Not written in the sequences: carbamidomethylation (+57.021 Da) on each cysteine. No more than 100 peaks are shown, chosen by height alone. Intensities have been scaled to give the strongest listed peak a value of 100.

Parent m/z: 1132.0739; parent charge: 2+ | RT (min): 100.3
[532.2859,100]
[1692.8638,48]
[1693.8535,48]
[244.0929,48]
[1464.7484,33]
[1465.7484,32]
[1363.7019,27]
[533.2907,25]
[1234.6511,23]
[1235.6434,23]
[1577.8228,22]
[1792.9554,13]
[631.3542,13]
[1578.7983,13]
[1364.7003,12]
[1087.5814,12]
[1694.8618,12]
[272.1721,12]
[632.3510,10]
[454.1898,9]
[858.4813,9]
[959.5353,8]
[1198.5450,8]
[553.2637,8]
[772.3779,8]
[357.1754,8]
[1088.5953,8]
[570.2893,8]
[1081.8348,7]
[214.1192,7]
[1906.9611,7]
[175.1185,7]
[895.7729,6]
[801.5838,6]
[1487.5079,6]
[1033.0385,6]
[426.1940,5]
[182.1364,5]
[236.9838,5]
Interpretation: DGALNVDLTEFQTNLVPYPR with an M+1 precursor (fairly high)
PTMs: none
Chemical formula: C101H156N26O33
Backbone bonds with an ion: 14 of 19
Measured neutral mass: 2262.133 Da (M+1 peak)
Stretches of unproven order: D1-A3, N5-V6, N14-L15, P17-Y18
Labelled peaks: y1 (175.12); int(NV) (214.12); b3 (244.09); y2 (272.17); b4 (357.18); b5-NH3 (454.19); y4 (532.29); y4 13C (533.29); b6-NH3 (553.26); b6 (570.29); y5 (631.35); y7 (858.48); y8 (959.54); y9 (1087.58); y10 (1234.65); y11 (1363.70); y11 13C (1364.70); y12 (1464.75); y12 13C (1465.75); y13 (1577.82); y14 (1692.86); y14 13C (1693.85); y14 13C2 (1694.86)

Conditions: Sample origin: Homo sapiens. The sample: clinical group: rheumatoid arthritis; material: CD4+ T cells; method: LC-MS/MS Q Exactive. Tandem mass spectra were obtained by HCD.